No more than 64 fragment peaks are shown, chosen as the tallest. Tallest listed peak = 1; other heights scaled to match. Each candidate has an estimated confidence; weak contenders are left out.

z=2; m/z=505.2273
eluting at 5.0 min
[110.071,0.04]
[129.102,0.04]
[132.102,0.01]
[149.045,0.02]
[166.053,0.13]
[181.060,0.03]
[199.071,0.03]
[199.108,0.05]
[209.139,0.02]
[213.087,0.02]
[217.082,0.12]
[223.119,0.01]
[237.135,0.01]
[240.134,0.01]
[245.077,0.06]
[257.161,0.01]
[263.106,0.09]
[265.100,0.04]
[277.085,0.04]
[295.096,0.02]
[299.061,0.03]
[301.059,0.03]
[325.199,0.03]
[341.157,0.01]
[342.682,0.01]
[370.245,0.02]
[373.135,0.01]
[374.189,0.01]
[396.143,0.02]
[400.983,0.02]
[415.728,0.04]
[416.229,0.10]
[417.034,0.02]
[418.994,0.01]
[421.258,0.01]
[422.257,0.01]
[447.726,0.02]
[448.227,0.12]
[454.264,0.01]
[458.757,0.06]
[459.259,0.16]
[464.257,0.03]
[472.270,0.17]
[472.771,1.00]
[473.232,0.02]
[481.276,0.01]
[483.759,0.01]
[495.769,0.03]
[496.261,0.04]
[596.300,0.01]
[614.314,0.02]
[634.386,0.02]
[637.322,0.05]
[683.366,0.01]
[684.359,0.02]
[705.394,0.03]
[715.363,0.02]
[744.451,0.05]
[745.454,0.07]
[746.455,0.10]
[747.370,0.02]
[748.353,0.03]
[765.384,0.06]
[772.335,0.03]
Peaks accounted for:
- y1, 166.053
- a2, 217.082
- b2, 245.077
- y2-H2O, 277.085
- y2, 295.096
- b3, 373.135
- y6-H2O 2+, 374.189
- y3, 396.143
- p-CH4SO 2+, 473.232
- b5-H2O, 596.300
- b5, 614.314
- y5, 637.322
- b6, 715.363
- y6-H2O, 747.370
- y6-NH3, 748.353
- y6, 765.384
Plausible peptides:
- DEQKITEM(+15.99) [99%]
PTMs: oxidation on M8 | Formula: C40H68N10O18S | Calculated mass: 1008.4434 Da | Error: -3.3 ppm | Share of listed intensity explained: 19% | From protein: Lipopolysaccharide-responsive and beige-like anchor protein (LRBA, P50851) | Position in protein: 882-889 | Observed mass: 1008.440 Da | Order not fixed by the main ion series: D1-E2, K4-I5

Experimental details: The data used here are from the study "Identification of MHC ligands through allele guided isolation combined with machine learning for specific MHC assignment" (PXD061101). Source species: Homo sapiens. Recorded for this sample: strain: LP-1; material: cell line MHC class I immunopeptides; extract: 35% acetonitrile C18 elution. The peptides were not produced by a protease digestion step. Fragmentation: HCD; instrument: Q Exactive.